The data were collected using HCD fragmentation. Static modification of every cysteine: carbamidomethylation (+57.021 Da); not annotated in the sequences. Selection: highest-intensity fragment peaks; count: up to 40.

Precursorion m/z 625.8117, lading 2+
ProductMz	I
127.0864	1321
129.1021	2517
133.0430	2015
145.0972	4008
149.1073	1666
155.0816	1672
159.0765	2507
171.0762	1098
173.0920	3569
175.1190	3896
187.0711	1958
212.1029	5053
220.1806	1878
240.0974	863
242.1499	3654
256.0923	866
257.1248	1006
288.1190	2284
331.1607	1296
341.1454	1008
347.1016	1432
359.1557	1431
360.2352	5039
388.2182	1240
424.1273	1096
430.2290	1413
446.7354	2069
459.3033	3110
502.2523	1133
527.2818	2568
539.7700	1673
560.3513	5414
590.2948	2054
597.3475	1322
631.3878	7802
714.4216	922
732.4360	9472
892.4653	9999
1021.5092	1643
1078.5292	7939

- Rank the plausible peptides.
  ATGECTATVGKR (very strong)

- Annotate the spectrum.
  [(133.0430, "immonium C(cam)"), (145.0972, "a2"), (155.0816, "b2-H2O"), (159.0765, "int(TG)"), (173.0920, "b2"), (175.1190, "y1"), (187.0711, "int(GE)"), (212.1029, "b3-H2O"), (288.1190, "int(TGE)"), (331.1607, "a4"), (341.1454, "b4-H2O"), (347.1016, "int(GEC)"), (359.1557, "b4"), (360.2352, "y3"), (446.7354, "y8++"), (459.3033, "y4"), (502.2523, "y9-H2O++"), (539.7700, "y10++"), (560.3513, "y5"), (590.2948, "y11++"), (631.3878, "y6"), (714.4216, "y7-H2O"), (732.4360, "y7"), (892.4653, "y8"), (1021.5092, "y9"), (1078.5292, "y10")]

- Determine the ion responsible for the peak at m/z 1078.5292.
  It is y10 at m/z 1078.5292: the last 10 residues (GECTATVGKR), charge 1+.